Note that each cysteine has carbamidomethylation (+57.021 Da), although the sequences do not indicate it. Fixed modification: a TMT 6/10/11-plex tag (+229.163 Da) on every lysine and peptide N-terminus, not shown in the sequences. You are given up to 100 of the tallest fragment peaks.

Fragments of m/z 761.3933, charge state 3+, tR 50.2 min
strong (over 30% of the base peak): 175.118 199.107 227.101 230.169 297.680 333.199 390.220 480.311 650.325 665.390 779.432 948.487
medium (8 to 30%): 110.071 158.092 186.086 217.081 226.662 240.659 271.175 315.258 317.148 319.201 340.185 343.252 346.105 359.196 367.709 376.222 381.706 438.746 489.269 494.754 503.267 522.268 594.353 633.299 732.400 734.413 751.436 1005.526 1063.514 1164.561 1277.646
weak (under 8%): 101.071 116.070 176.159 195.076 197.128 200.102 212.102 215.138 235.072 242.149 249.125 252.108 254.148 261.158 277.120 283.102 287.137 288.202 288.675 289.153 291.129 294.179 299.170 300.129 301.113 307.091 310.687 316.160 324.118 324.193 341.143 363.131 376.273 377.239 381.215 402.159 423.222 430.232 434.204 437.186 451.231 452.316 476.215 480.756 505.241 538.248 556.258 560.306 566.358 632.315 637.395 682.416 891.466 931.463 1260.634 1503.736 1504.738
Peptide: IHNANPELTDGQIQAM(+31.99)LR, probability 0.90
Theoretical neutral mass: 2281.1688 Da
Mass error: -4.7 ppm
Backbone bonds with an ion: 16 of 17
Protein: Acetyl-CoA carboxylase 1 (Acaca, Q5SWU9)
Observed mass: 2281.158 Da
Explained peaks: 101.071 Imm-Q | 110.071 Imm-H | 158.092 y1-NH3 | 175.118 y1 | 186.086 int NA | 197.128 int LT-H2O | 199.107 int PE-CO | 200.102 int QA | 212.102 int NP | 215.138 int LT | 217.081 int TD | 227.101 int PE | 230.169 whole tag | 235.072 int AM(+31.99) | 240.659 b2^2+ | 242.149 int QI | 249.125 int M(+31.99)L-CO | 252.108 int HN | 271.175 y2-NH3 | 277.120 int M(+31.99)L | 288.202 y2 | 288.675 b3-H2O^2+ | 297.680 b3^2+ | 299.170 int GQI | 300.129 int NAN | 301.113 int DGQ | 315.258 a1 | 324.193 b4-H2O^2+ | 333.199 b4^2+ | 340.185 int PEL | 341.143 int NPE | 343.252 b1 | 363.131 int QAM(+31.99) | 381.215 b5-H2O^2+ | 381.706 b5-NH3^2+ | 390.220 b5^2+ | 402.159 int TDGQ | 430.232 b6-NH3^2+ | 434.204 y3-NH3 | 437.186 int HNAN | 438.746 b6^2+ | 451.231 y3 | 452.316 a2 | 476.215 int IQAM(+31.99) | 480.311 b2 | 494.754 b7-NH3^2+ | 503.267 b7^2+ | 505.241 y4-NH3 | 522.268 y4 | 556.258 int PELTD | 566.358 a3 | 594.353 b3 | 633.299 y5-NH3 | 637.395 a4 | 650.325 y5 | 665.390 b4 | 751.436 a5 | 779.432 b5 | 891.466 y7 | 931.463 y8-NH3 | 948.487 y8 | 1005.526 b7 | 1063.514 y9 | 1164.561 y10 | 1277.646 y11 | 1503.736 y13 | 1504.738 y13 M+1

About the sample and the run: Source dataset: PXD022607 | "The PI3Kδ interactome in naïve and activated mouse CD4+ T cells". In terms of species, the sample is from Mus musculus. Digestion protease: trypsin. MS instrument: Q Exactive Plus | fragmentation: HCD.